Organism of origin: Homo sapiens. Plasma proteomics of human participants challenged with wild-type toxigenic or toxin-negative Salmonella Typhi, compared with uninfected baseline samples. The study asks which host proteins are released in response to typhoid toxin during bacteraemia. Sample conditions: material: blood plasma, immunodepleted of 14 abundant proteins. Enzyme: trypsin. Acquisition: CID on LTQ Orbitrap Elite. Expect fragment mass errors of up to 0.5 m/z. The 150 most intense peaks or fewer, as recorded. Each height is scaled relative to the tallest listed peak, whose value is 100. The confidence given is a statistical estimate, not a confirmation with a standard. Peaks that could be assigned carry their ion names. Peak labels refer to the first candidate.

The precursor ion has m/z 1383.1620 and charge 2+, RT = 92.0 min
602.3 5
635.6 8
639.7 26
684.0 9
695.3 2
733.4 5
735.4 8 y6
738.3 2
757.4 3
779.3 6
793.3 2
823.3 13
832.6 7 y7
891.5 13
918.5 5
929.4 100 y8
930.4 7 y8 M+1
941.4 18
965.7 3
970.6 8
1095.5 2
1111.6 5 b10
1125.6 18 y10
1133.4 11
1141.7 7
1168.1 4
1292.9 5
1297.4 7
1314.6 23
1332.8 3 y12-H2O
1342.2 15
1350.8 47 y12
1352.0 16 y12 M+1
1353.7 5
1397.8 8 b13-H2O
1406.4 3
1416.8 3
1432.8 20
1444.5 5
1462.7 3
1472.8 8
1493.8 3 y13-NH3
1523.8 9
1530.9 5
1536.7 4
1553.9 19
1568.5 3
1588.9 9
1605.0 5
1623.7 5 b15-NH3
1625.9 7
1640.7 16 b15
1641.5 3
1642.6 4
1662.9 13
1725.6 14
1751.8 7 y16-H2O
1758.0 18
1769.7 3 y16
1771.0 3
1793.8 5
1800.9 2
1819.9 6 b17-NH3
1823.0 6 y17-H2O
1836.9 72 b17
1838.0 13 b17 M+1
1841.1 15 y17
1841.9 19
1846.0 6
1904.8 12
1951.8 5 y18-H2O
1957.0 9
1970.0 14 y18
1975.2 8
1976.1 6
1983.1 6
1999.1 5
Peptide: EVDLPEIEADSGC(cam)PQPVPPENGFIR
P(correct): 90%
Also possible: none
PTMs: carbamidomethylation on C13
Elemental formula: C120H185N31O42S
Calculated monoisotopic mass: 2764.3014 Da
Explained intensity: 46%
Taxon: Homo sapiens
Precursor neutral mass: 2764.309 Da